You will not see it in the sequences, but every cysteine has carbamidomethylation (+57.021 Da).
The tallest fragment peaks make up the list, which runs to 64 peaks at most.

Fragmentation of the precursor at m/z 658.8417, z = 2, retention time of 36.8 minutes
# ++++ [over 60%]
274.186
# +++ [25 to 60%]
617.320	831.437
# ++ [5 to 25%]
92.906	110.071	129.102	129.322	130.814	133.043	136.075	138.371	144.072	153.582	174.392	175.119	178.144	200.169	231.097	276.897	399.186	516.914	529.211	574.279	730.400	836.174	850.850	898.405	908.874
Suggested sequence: VGSNQTIEVDVR [90%]
Calculated mass: 1315.6732 Da; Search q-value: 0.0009; Source protein: Sigma-54 dependent transcriptional regulator (NITMOv2_3630, A0A0K2GHD4); Position in protein: 268-279; Precursor neutral mass: 1315.669 Da; Stretches of unproven order: V1-T6, E8-D10
Peak labels: a2 (129.10); y1 (175.12); y2 (274.19); y5 (617.32); y6 (730.40)

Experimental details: Sample species: Nitrospira moscoviensis. Sample details: run type: fraction series; strain: M-1; genome: NZ_CP011801.1; material: cells; medium: NOB mineral salts medium with nitrite; setting: membrane bioreactor, steady state; extract: soluble protein fraction, high pH reversed-phase fractionated; fraction: high pH fraction 8. Digestion: trypsin. Instrument: Q Exactive.